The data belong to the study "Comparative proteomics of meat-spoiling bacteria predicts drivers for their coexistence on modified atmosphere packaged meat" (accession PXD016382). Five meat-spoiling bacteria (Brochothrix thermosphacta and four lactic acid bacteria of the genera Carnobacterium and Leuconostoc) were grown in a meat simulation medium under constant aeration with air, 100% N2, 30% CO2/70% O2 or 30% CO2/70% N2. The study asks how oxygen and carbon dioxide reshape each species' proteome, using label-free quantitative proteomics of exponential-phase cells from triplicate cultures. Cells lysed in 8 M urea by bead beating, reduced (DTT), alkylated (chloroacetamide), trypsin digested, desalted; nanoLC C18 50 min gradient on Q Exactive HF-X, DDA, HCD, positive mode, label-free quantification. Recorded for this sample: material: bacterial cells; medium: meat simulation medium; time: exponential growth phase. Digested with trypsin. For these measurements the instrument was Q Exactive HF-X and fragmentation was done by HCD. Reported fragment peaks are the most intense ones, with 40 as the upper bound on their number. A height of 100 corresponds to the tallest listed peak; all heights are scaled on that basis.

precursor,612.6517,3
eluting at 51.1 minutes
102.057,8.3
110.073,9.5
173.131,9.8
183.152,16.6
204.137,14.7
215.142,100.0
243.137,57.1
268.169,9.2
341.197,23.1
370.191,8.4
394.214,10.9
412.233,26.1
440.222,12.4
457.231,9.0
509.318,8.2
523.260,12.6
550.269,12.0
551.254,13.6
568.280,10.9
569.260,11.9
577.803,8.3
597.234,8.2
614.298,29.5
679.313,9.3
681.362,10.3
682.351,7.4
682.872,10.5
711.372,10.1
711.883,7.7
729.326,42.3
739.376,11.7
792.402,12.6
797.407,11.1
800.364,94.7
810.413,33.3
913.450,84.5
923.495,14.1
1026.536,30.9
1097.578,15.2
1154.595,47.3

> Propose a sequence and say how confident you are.
IEGDGPIGAIIADSDAHGK 0.99

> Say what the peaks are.
m/z 215.142: a(2)
m/z 800.364: y(8)
m/z 913.450: y(9)
m/z 243.137: b(2)
m/z 1154.595: y(12)
m/z 729.326: y(7)
m/z 810.413: b(9)
m/z 1026.536: y(10)
m/z 614.298: y(6)
m/z 412.233: y(4)
m/z 341.197: y(3)
m/z 1097.578: y(11)
m/z 204.137: y(2)
m/z 923.495: b(10)
m/z 551.254: b(6)-H2O
m/z 792.402: b(9)-H2O
m/z 569.260: b(6)
m/z 739.376: b(8)
m/z 797.407: y(17)²⁺
m/z 682.872: y(14)²⁺
m/z 711.372: a(8)
m/z 110.073: Imm-H
m/z 268.169: internal GPI
m/z 457.231: y(9)²⁺
m/z 577.803: y(12)²⁺
m/z 102.057: Imm-E
m/z 682.351: b(7)